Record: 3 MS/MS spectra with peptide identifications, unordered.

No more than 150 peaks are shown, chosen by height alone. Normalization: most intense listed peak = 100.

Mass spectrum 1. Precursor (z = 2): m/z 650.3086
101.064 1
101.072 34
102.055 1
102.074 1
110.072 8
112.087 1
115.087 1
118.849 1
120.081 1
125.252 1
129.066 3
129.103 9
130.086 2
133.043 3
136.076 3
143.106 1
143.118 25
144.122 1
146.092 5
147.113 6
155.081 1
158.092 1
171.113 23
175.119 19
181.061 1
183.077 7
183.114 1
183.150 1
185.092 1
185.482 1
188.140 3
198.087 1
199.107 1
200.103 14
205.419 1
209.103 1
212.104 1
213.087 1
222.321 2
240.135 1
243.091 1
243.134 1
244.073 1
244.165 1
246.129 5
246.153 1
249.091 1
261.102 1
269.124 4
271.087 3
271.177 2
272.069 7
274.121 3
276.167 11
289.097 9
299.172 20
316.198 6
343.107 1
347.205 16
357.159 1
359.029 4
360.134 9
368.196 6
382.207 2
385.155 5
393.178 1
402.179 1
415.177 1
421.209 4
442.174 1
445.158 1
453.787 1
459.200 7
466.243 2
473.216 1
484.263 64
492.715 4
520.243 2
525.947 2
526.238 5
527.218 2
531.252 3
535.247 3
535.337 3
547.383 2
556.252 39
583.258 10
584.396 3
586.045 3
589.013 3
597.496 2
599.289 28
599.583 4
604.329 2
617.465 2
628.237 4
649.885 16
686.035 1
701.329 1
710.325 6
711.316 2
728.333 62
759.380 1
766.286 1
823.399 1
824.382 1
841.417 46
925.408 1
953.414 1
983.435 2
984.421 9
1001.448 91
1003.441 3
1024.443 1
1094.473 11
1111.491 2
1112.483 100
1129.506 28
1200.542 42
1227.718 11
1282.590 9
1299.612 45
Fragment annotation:
- y1 +R, 175.119
- y2 +T, 276.167
- y3 +A, 347.205
- y4 +H, 484.263
- y5 +D, 599.289
- y6 +E, 728.333
- y7 +I, 841.417
- y7++, 421.209
- y8 +C[Carbamidomethyl], 1001.448
- y9 +Q, 1129.506
- y10 +A, 1200.542
- b2 +VA, 171.113
- b3 +Q, 299.172
- b4 +C[Carbamidomethyl], 459.200
- b6 +IE, 701.329
- b8 +DH, 953.414
- b9 +A, 1024.443
- y1-NH3, 158.092
- y6-H2O, 710.325
- y7-H2O, 823.399
- y7-NH3, 824.382
- y8-H2O, 983.435
- y8-NH3, 984.421
- y8-NH3++, 492.715
- y9-H2O, 1111.491
- y9-NH3, 1112.483
- y9-H2O++, 556.252
- b4-NH3, 442.174
- a2, 143.118
- a3, 271.177
- parent, 1299.612
- int. AQ, 200.103
- int. HA, 209.103
- int. IE, 243.134
- int. C[Carbamidomethyl]I-CO, 246.129
- int. QC[Carbamidomethyl]-CO, 261.102
- int. C[Carbamidomethyl]I, 274.121
- int. QC[Carbamidomethyl], 289.097
- int. AQC[Carbamidomethyl], 360.134
- int. QC[Carbamidomethyl]I, 402.179
- int. AQC[Carbamidomethyl]I, 473.216
- immonium Q, 101.072
- immonium E, 102.055
- immonium H, 110.072
- immonium R-NH3, 112.087
- immonium C(cam), 133.043
- immonium Q iso1, 102.074
- a2 iso1, 144.122
Sequence: VAQC[Carbamidomethyl]IEDHATR
Estimated probability: 99%
Modified residues: carbamidomethylation on C4 | Mass error: -0.8 ppm | Share of listed intensity explained: 79% | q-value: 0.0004 | Source protein: non-specific serine/threonine protein kinase (SMACR_02237, A0A8S8ZFS3) | Protein positions: 656-666 | Stretches of unproven order: none

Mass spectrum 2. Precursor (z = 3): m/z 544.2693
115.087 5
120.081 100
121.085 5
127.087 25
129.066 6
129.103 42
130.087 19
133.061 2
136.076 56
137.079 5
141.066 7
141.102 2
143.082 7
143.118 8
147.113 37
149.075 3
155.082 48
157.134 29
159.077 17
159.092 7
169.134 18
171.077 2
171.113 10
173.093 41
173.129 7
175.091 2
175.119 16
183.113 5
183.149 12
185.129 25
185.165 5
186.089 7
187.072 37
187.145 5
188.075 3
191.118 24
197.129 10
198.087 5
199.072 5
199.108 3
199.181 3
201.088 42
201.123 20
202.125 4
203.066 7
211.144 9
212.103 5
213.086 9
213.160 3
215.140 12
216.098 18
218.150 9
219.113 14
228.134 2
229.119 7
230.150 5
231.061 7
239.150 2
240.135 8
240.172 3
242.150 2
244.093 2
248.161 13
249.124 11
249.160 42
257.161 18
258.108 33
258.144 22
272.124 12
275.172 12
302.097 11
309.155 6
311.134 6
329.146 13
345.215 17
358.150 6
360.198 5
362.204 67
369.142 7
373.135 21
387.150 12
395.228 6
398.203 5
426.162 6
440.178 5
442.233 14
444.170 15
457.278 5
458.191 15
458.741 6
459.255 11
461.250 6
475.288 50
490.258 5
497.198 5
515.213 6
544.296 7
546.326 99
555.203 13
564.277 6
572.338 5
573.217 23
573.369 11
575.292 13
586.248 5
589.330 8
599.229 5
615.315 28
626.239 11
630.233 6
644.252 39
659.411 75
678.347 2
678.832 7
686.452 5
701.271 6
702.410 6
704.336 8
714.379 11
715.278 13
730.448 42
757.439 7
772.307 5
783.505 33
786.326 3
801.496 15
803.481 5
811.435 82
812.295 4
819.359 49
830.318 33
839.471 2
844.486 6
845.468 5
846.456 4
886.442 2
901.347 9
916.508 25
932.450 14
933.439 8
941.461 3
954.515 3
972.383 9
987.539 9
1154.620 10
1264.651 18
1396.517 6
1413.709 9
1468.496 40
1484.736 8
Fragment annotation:
- y1 +K, 147.113
- y2 +Q, 275.172
- y3 +S, 362.204
- y4 +L, 475.288
- y5 +A, 546.326
- y6 +L, 659.411
- y7 +A, 730.448
- y9 +DA, 916.508
- y10 +A, 987.539
- b2 +AE, 201.088
- b3 +A, 272.124
- b4 +D, 387.150
- b5 +A, 458.191
- b6 +D, 573.217
- b7 +A, 644.252
- b9 +AD, 830.318
- b10 +A, 901.347
- b11 +A, 972.383
- y1-H2O, 129.103
- y1-NH3, 130.087
- y2-H2O, 257.161
- y2-NH3, 258.144
- y4-H2O, 457.278
- b4-H2O, 369.142
- b5-H2O, 440.178
- b6-H2O, 555.203
- b7-H2O, 626.239
- b9-H2O, 812.295
- a2, 173.093
- int. ADA, 258.108
- int. DAD, 302.097
- int. ADAA, 329.146
- int. ADAD, 373.135
Sequence: AEADADAADAALALSQK
Estimated probability: 99%
Modified residues: none | Mass error: +0.9 ppm | Share of listed intensity explained: 39% | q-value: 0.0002 | Source protein: Methyltransferase domain-containing protein (SMACR_09004, A0A8S8ZZT5) | Protein positions: 201-217 | Stretches of unproven order: A1-E2

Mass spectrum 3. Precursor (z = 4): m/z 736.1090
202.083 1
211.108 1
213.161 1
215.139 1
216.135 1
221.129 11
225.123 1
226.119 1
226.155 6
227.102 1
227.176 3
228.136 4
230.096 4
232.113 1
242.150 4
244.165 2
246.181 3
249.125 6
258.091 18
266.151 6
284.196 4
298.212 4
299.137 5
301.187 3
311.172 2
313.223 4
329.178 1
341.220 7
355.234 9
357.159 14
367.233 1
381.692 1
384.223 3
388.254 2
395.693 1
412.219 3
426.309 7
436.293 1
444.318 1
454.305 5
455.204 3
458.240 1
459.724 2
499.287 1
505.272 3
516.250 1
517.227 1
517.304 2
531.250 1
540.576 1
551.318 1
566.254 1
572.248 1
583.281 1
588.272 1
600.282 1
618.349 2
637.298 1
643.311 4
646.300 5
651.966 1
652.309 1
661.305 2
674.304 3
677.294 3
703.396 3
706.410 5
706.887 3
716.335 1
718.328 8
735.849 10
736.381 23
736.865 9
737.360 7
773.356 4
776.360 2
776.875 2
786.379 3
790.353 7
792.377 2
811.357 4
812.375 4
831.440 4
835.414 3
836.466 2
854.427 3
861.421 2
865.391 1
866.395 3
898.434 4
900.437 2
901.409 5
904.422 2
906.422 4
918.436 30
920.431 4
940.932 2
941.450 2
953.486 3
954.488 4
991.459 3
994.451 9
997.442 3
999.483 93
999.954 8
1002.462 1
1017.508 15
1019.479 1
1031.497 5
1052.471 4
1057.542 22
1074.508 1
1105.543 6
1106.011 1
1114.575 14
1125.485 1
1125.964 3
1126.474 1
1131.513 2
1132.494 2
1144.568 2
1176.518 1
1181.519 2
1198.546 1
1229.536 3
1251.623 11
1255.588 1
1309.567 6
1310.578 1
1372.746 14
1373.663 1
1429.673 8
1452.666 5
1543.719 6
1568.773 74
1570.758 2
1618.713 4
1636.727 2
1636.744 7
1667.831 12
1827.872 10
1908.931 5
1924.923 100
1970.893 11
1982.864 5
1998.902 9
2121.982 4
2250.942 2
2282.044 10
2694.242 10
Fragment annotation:
- y3 +QLK, 388.254
- y4 +E, 517.304
- y6 +SV, 703.396
- y9 +PEQ, 1057.542
- y11 +HG, 1251.623
- y14 +PGY, 1568.773
- y15 +V, 1667.831
- y17 +PC[Carbamidomethyl], 1924.923
- b2 +SK, 216.135
- b7++, 395.693
- b8 +A, 861.421
- b9 +G, 918.436
- b9++, 459.724
- b10 +V, 1017.508
- b11 +P, 1114.575
- b13 +C[Carbamidomethyl]V, 1373.663
- b17, 1827.872
- b19++ +GP, 991.459
- b19+++, 661.305
- y4-H2O, 499.287
- y14-NH3++, 776.360
- b5-NH3, 588.272
- b7-NH3, 773.356
- b9-H2O, 900.437
- b9-NH3, 901.409
- b10-H2O, 999.483
- int. PE, 227.102
- int. AGV, 228.136
- int. PC[Carbamidomethyl]-CO, 230.096
- int. QL, 242.150
- int. PC[Carbamidomethyl], 258.091
- int. VPC[Carbamidomethyl], 357.159
- int. PGYH, 455.204
Sequence: SKEIM[Oxidation]NAAGVPC[Carbamidomethyl]VPGYHGPEQSVEQLK
Estimated probability: 99%
Modified residues: oxidation on M5 and carbamidomethylation on C12 | Mass error: -1.4 ppm | Share of listed intensity explained: 51% | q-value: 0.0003 | Source protein: Uncharacterized protein (SMACR_01282, A0A8S8ZXI4) | Protein positions: 167-193 | Stretches of unproven order: S1-K2, E3-A7, P14-Y16, E20-Q21, S22-V23, Q25-K27

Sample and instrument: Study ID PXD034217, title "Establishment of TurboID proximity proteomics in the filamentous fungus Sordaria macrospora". The sample was sourced from Sordaria macrospora. The sample was digested using trypsin. Note that the instrument was Q Exactive HF. Note that fragments of known charge are reported as if singly charged.